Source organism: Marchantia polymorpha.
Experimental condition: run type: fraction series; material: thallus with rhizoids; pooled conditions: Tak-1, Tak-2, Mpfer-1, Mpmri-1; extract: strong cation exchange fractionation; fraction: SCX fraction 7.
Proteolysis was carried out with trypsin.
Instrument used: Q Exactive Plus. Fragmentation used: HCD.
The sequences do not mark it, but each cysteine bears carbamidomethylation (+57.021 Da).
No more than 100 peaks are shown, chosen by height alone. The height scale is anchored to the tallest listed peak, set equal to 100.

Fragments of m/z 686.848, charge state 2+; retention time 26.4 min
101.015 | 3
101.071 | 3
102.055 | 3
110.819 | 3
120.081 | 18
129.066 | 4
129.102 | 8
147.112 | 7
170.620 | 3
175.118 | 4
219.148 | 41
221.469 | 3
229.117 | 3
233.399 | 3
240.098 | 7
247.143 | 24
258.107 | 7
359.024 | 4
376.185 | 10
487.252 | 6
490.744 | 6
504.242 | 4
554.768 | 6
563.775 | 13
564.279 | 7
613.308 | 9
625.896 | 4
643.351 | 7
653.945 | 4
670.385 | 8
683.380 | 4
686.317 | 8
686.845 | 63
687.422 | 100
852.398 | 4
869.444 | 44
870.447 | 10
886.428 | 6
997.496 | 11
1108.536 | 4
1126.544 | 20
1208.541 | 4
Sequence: FVEQPERPNEK, probability 99%
Modified residues: none
Molecular formula: C60H93N17O20
Intensity explained: 68%
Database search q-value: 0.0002
Labelled peaks:
ion	m/z
precursor^2	686.845
y7	869.444
a2	219.148
b2	247.143
y9	1126.544
F immonium	120.081
y9^2	563.775
y8	997.496
y7 13C	870.447
b3	376.185
y10^2	613.308
y1-H2O	129.102
y1	147.112
y5	643.351
internal-EQ-H2O	240.098
internal-EQ	258.107
y9^2 13C	564.279
y8-NH3^2	490.744
y4	487.252
b7	886.428
y9-H2O^2	554.768
y9-H2O	1108.536
b4	504.242
Q immonium	101.071
internal-VE	229.117
E immonium	102.055